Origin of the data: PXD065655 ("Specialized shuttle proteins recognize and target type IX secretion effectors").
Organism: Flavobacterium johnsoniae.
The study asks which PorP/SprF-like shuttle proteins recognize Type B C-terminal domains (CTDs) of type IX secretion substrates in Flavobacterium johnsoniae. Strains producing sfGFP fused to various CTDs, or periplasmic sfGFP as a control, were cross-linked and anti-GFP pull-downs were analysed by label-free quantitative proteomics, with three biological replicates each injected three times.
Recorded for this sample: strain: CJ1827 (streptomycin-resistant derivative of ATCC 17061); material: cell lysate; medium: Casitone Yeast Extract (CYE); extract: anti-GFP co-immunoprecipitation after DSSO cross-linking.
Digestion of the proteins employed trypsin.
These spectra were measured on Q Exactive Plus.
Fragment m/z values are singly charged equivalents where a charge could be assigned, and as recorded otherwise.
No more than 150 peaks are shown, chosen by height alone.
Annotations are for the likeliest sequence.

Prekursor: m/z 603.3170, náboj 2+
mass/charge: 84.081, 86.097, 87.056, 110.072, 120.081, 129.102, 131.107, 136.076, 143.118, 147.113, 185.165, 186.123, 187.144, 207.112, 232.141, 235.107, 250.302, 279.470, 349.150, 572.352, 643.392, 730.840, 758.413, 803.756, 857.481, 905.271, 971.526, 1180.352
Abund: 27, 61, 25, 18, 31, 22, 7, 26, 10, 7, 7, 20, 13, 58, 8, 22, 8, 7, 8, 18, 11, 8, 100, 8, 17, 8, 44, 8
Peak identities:
- 232.141: y2
- 572.352: y5
- 643.392: y6
- 758.413: y7
- 857.481: y8
- 971.526: y9
- 235.107: b2
- 349.150: b3
- 207.112: a2
- 86.097: imm L/I
- 87.056: imm N
- 120.081: imm F
Peptide call: SFNVDAQIVGR, secure
Mods: none
Theoretical neutral mass: 1204.6200 Da
Cleavages seen: 6 of 10
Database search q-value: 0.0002
Precursor neutral mass: 1204.619 Da